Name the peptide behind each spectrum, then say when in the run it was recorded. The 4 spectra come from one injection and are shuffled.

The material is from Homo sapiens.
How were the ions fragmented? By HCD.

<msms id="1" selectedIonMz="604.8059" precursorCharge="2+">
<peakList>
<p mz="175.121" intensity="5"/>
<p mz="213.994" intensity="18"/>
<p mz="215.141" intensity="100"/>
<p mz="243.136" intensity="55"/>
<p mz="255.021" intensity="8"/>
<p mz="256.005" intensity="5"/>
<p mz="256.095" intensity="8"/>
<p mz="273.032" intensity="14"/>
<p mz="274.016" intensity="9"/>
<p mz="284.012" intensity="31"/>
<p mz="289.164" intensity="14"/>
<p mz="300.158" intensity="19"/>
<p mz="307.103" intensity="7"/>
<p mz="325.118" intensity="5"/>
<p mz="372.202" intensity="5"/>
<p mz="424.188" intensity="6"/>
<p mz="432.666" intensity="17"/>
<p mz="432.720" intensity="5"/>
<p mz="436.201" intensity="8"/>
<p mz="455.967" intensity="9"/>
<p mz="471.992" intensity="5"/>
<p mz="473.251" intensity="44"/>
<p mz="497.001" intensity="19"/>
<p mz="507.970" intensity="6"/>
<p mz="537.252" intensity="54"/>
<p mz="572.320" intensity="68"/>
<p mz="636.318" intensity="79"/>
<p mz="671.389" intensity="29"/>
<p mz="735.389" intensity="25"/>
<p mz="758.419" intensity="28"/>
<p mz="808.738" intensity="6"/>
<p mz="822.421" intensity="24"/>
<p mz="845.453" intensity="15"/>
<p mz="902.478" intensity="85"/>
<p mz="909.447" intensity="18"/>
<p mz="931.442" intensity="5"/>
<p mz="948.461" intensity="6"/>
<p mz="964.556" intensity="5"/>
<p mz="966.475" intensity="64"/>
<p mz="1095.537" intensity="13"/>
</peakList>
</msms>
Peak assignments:
215.141 → a2
902.478 → y10-CH4SO
636.318 → y6
572.320 → y6-CH4SO
966.475 → y10
243.136 → b2
537.252 → y5
473.251 → y5-CH4SO
671.389 → y7-CH4SO
758.419 → y8-CH4SO
735.389 → y7
822.421 → y8
300.158 → b3
909.447 → y9
845.453 → y9-CH4SO
289.164 → y3
436.201 → y4
948.461 → y10-H2O
175.121 → y1
372.202 → y4-CH4SO
Top hit: LEGSSVVTM[Oxidation]GGR
How sure: 0.99
Other contenders: none found
Recorded at 25.3 min

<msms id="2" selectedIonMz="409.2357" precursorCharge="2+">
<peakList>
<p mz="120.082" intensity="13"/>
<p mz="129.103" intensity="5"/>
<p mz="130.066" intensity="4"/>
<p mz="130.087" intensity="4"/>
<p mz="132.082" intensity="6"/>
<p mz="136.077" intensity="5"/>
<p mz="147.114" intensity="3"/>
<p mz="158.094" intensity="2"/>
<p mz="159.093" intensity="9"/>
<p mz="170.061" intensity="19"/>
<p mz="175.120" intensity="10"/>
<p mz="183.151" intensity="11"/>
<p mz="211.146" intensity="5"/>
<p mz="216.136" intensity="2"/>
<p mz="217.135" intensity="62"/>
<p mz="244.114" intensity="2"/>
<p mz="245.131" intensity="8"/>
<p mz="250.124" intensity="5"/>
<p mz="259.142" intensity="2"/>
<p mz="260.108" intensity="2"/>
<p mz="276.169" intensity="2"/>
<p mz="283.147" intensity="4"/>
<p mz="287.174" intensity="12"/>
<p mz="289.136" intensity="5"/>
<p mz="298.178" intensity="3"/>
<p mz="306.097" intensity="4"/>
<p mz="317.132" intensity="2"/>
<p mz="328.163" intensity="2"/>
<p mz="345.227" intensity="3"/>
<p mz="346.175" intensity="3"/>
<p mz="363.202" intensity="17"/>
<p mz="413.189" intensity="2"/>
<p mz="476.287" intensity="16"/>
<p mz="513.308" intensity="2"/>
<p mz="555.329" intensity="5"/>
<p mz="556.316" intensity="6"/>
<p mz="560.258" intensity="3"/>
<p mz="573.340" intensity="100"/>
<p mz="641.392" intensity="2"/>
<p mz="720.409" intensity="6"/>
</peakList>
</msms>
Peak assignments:
573.340 → y5
217.135 → a2
363.202 → y3
476.287 → y4
120.082 → imm(F)
287.174 → y5 2+
183.151 → int. PL-CO
175.120 → y1
245.131 → b2
556.316 → y5-NH3
720.409 → y6
211.146 → int. PL
555.329 → y5-H2O
346.175 → y3-NH3
298.178 → int. PLS
158.094 → y1-NH3
259.142 → y2-NH3
276.169 → y2
Top hit: PFPLSTR
How sure: 0.99
Other contenders: none found
Recorded at 34.5 min

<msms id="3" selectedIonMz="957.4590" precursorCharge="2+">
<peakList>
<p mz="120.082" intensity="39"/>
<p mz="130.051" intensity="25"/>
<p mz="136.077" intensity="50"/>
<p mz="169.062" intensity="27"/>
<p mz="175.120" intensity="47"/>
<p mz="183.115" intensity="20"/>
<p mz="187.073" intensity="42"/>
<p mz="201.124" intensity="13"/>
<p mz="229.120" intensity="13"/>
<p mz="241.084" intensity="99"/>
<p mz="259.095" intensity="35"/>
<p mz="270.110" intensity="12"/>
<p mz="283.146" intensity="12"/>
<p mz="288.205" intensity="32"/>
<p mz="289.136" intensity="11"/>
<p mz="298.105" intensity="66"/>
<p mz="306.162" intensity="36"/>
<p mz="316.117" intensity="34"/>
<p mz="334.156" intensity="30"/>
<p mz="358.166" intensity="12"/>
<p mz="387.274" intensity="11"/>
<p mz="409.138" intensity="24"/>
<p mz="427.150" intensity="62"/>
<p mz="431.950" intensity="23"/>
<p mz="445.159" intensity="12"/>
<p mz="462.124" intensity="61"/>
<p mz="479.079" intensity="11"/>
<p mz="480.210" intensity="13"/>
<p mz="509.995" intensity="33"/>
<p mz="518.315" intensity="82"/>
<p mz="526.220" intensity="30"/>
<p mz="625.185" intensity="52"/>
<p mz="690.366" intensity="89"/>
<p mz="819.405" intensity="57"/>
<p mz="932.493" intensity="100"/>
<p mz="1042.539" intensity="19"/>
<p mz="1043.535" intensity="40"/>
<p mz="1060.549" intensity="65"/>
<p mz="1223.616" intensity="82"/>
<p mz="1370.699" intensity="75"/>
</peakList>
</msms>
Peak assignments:
932.493 → y8
241.084 → int. EE-H2O
690.366 → y6
1223.616 → y10
518.315 → y4
1370.699 → y11
298.105 → b3-H2O
1060.549 → y9
427.150 → b4-H2O
819.405 → y7
136.077 → imm(Y)
175.120 → y1
187.073 → b2
1043.535 → y9-NH3
120.082 → imm(F)
259.095 → int. EE
316.117 → b3
288.205 → y2
526.220 → b5-H2O
169.062 → b2-H2O
1042.539 → y9-H2O
229.120 → int. EV
201.124 → int. EV-CO
445.159 → b4
358.166 → int. EEV
387.274 → y3
Top hit: EGEEVFYQLEGDMVLR
How sure: 0.99
Other contenders: none found
Recorded at 49.9 min

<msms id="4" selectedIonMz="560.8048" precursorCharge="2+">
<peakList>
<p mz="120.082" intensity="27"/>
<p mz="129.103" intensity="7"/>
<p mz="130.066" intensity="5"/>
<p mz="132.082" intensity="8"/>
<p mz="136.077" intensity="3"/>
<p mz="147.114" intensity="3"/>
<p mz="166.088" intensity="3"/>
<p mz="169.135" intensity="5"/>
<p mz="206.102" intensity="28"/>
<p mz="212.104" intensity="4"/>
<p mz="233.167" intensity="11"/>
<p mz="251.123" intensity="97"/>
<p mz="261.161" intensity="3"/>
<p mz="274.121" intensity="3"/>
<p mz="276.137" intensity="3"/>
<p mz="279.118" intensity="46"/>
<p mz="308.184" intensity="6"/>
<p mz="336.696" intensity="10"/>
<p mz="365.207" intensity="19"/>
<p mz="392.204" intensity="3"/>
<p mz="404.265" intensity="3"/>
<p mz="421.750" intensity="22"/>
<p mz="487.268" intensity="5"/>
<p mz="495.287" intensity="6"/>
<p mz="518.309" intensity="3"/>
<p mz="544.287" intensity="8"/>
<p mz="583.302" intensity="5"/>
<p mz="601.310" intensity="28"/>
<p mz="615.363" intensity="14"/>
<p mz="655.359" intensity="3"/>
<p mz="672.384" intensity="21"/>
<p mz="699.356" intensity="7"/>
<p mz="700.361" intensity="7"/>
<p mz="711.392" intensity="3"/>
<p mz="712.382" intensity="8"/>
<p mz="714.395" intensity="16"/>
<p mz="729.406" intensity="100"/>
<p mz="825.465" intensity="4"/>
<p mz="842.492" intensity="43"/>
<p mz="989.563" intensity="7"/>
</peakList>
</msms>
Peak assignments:
729.406 → y7
251.123 → a2
279.118 → b2
842.492 → y8
120.082 → imm(F)
421.750 → y8 2+
672.384 → y6
365.207 → y7 2+
615.363 → y5
233.167 → int. FI-CO
336.696 → y6 2+
712.382 → y7-NH3
129.103 → y1-H2O
989.563 → y9
308.184 → y5 2+
495.287 → y9 2+
825.465 → y8-NH3
212.104 → int. PN
392.204 → b3
518.309 → y4
711.392 → y7-H2O
147.114 → y1
655.359 → y6-NH3
404.265 → y3
261.161 → int. FI
Top hit: MFIGGPNTRK
How sure: 0.99
Other contenders: none found
Recorded at 29.3 min